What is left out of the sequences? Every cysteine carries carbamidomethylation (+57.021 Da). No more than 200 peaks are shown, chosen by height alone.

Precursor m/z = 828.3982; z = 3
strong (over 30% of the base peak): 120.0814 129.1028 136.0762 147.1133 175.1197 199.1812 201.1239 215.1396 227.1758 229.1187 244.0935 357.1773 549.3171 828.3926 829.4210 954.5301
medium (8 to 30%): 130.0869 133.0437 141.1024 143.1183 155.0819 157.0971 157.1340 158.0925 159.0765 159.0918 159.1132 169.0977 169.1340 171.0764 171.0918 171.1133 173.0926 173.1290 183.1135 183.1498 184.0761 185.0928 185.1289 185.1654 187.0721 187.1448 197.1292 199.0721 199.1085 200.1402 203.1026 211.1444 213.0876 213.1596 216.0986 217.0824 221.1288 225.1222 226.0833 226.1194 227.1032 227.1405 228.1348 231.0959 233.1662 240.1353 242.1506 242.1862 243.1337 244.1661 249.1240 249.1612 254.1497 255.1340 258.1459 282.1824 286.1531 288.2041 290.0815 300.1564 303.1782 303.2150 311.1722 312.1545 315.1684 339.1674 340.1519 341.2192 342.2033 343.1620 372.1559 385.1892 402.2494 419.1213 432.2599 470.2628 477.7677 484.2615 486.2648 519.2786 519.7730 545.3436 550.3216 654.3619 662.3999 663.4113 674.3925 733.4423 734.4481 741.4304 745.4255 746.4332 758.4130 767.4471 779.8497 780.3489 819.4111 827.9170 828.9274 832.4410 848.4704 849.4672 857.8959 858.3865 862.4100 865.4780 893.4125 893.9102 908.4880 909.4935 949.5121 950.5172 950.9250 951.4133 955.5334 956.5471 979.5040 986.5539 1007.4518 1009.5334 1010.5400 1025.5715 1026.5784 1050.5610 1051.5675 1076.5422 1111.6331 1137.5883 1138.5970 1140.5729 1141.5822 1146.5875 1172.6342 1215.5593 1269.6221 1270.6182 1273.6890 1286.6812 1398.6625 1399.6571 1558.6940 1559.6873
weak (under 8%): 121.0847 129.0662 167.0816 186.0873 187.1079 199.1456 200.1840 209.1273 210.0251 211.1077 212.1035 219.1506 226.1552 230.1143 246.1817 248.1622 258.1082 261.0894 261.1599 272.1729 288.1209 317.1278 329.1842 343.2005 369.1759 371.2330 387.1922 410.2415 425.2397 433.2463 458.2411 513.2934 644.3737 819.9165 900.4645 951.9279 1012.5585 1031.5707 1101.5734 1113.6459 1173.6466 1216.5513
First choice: ILNEIDAGVCEEMTYAEIEKR
ID confidence: confident, 99%
Formula: C105H171N27O38S2; Monoisotopic mass: 2482.1720 Da; Explained intensity: 29%; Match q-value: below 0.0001; Source protein: 6-phosphofructo-2-kinase/fructose-2,6-bisphosphatase 2 (PFKFB2, O60825); Residues: 323-343; Measured neutral mass: 2482.173 Da; Order not shown by the fragments: G8-V9
Fragment assignments: 133.0437 is C(cam) immonium, 136.0762 is Y immonium, 158.0925 is y1-NH3, 175.1197 is y1, 199.1812 is a2, 200.1840 is a2 isotope, 227.1758 is b2, 228.1348 is internal AGV, 244.0935 is internal DAG, 300.1564 is internal IDA, 303.2150 is y2, 317.1278 is internal GVC, 329.1842 is y5-NH3(2+), 339.1674 is internal LNE-H2O, 341.2192 is b3, 343.1620 is internal DAGV, 357.1773 is internal LNE, 371.2330 is internal IEK, 419.1213 is internal CEE, 432.2599 is y3, 470.2628 is b4, 545.3436 is y4, 674.3925 is y5, 745.4255 is y6, 746.4332 is y6 isotope, 779.8497 is y12(2+), 780.3489 is y12(2+) isotope, 857.8959 is y14(2+), 893.4125 is y15(2+), 893.9102 is y15(2+) isotope, 908.4880 is y7, 909.4935 is y7 isotope, 950.9250 is y16(2+), 1009.5334 is y8, 1010.5400 is y8 isotope, 1140.5729 is y9, 1141.5822 is y9 isotope, 1269.6221 is y10, 1270.6182 is y10 isotope, 1398.6625 is y11, 1399.6571 is y11 isotope, 1558.6940 is y12, 1559.6873 is y12 isotope

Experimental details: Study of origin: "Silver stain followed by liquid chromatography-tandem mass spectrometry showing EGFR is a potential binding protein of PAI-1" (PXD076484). Sample species: Homo sapiens. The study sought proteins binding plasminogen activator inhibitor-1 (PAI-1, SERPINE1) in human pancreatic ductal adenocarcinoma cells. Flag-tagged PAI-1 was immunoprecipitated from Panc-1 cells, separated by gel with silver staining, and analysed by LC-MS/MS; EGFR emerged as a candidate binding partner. Conditions of this sample: strain: Panc-1; material: pancreatic ductal adenocarcinoma cells; treatment: pull-down with bait Flag-PAI-1; extract: anti-Flag immunoprecipitate. For digestion, trypsin was used. Instrument = Q Exactive Plus; fragmentation = HCD.